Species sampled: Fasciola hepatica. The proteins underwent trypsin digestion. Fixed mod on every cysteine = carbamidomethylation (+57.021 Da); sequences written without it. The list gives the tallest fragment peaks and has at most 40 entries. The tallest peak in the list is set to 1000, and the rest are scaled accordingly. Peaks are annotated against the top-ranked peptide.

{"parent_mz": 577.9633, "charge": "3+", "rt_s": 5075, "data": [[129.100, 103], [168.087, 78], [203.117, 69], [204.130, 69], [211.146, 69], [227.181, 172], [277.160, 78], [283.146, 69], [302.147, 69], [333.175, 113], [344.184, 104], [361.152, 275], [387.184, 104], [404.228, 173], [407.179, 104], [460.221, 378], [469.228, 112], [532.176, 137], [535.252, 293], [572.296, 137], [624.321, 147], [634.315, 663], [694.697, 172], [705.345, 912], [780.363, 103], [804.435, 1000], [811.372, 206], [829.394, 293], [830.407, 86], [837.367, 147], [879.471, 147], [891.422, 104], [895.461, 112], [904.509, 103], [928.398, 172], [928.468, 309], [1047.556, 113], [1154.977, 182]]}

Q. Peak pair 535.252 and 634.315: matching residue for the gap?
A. Subtraction gives 99.063, which matches the residue mass of valine (V) (99.068).

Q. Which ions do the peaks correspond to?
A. 804.44 is y8; 634.32 is y6; 460.22 is b4; 928.47 is b9; 535.25 is y5; 829.39 is b8; 361.15 is b3; 811.37 is b8-H2O; 572.30 is prec-NH3^3; 333.18 is y3; 1047.56 is y11; 344.18 is y7-H2O^2; 387.18 is y4-NH3

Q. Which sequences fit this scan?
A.
1. MTQVPQGSVVAVMAEGK (firm, 99%)